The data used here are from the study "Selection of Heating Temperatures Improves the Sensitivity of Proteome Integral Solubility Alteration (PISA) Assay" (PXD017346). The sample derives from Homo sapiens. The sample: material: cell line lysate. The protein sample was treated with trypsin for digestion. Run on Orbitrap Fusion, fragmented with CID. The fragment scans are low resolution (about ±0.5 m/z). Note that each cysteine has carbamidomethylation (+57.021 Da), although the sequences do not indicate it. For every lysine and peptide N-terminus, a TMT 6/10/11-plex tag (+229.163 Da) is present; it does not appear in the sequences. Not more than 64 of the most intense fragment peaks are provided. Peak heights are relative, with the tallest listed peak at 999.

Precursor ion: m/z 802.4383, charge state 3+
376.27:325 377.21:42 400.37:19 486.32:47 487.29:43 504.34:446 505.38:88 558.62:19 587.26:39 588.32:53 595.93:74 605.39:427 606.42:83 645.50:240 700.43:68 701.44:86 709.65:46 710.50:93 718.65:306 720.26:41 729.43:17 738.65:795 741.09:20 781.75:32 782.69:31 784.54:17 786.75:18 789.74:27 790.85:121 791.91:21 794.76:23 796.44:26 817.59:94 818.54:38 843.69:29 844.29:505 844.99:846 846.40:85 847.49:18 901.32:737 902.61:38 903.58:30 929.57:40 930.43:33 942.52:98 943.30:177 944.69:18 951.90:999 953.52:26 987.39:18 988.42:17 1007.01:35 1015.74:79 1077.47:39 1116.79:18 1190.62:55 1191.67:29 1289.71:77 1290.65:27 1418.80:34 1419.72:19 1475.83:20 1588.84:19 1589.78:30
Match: GGTIDDCELVEGLVLTQK, 99%
PTMs: only the fixed ones; Molecular formula: C98[13C]8H179N23[15N]2O35S; Error: +0.2 ppm; Protein match: T-complex protein 1 subunit delta (CCT4, P50991); Position in protein: 215-232; Species: Homo sapiens; Precursor neutral mass: 2404.293 Da; Peptide ends: one end was not made by the enzyme; Stretches of unproven order: G1-E8
Assignments: y1 at 376.27, y2 at 504.34, y3 at 605.39, y4 at 718.65, y5 at 817.59, y8 at 1116.79, b8 at 1077.47, b9 at 1190.62, b9(2+) at 595.93, b10 at 1289.71, b10(2+) at 645.50, b11 at 1418.80, b12 at 1475.83, b12(2+) at 738.65, b13 at 1588.84, b14(2+) at 844.29, b15(2+) at 901.32, b16(2+) at 951.90, b17(2+) at 1015.74, y2-18 at 486.32, y3-17 at 588.32, y4-18 at 700.43, b16-18(2+) at 942.52, prec-18(3+) at 796.44, y1+i at 377.21, y2+i at 505.38, y3+i at 606.42, y5+i at 818.54, b9+i at 1191.67, b10+i at 1290.65, b11+i at 1419.72